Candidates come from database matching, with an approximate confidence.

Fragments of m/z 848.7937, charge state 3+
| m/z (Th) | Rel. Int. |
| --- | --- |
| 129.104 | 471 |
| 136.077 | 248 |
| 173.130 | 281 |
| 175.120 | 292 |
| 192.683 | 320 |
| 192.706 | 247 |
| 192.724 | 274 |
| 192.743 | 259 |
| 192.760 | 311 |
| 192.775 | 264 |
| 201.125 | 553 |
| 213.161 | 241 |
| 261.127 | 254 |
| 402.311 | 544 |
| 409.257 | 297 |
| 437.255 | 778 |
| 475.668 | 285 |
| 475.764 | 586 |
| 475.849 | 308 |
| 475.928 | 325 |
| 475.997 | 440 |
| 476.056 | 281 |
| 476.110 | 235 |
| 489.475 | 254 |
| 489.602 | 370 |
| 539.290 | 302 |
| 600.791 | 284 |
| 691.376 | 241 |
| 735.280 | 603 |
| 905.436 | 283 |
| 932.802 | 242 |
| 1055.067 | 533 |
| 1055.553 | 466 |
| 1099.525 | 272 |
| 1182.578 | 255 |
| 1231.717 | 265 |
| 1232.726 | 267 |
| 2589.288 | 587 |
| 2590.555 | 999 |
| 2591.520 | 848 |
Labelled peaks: 129.104: y1-H2O, 136.077: Y immonium, 173.130: a2, 201.125: b2, 402.311: y3, 409.257: a4, 437.255: b4, 600.791: b11(2+), 1099.525: b10, 1231.717: y10, 1232.726: y10 M+1
Proposed peptides:
1. SIVHPSYNSNTLNNDIM(ox)LIK(me)LK (0.40)

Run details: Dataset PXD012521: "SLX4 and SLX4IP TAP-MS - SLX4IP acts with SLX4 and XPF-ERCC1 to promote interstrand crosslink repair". The material is from Homo sapiens. Conditions of this sample: strain: HEK293T; material: cells; treatment: untreated; extract: tandem affinity purification (streptavidin and S-protein beads). The enzyme used for digestion was trypsin. Spectra were acquired by HCD fragmentation; the instrument was Q Exactive.